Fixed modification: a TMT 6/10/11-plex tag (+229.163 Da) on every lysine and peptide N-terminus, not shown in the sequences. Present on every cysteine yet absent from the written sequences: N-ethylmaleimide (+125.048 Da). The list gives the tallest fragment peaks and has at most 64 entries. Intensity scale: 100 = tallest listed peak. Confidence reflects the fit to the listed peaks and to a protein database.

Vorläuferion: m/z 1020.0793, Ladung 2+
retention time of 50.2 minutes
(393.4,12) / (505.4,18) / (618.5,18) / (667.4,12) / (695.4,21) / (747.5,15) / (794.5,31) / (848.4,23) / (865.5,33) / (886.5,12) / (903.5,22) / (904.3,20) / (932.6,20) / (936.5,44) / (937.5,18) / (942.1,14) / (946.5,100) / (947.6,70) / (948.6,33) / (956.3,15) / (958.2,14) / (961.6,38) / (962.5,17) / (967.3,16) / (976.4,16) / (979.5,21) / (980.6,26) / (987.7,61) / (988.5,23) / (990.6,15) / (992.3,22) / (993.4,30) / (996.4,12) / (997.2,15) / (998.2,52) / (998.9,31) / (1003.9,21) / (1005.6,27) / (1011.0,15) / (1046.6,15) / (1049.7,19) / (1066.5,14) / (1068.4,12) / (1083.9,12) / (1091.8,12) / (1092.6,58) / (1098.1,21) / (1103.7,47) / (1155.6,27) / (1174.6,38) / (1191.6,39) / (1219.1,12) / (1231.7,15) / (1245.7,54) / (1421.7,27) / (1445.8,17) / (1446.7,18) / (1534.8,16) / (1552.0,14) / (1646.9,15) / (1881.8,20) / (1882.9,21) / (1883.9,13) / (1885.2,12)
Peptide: YGGSTVAAGVVTEIKE (high)
Mods: only the fixed ones | Elemental formula: C85[13C]8H153N19[15N]2O29 | Monoisotopic mass: 2038.1352 Da | Explained intensity: 52% | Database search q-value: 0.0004 | From protein: HBS1-like protein (Hbs1l, Q69ZS7) | Neutral mass: 2038.144 Da | Residues whose order the peaks leave open: G2-S4
What each peak is: 505.4 = y2, 618.5 = y3, 667.4 = a5, 695.4 = b5, 747.5 = y4, 794.5 = b6, 848.4 = y5, 865.5 = b7, 936.5 = b8, 937.5 = b8 isotope, 946.5 = b15^2, 947.6 = y6, 948.6 = y6 isotope, 993.4 = b9, 1011.0 = parent-H2O^2, 1046.6 = y7, 1092.6 = b10, 1103.7 = y8, 1174.6 = y9, 1191.6 = b11, 1245.7 = y10, 1421.7 = b13, 1445.8 = y12, 1446.7 = y12 isotope, 1534.8 = b14, 1646.9 = y15

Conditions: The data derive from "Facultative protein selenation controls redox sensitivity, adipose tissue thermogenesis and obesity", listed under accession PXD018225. The sample analysed here came from Mus musculus. Proteins were proteolysed with trypsin. Note that the data were acquired on LTQ Orbitrap Velos with CID fragmentation. MS2 resolution: low (0.5 m/z tolerance).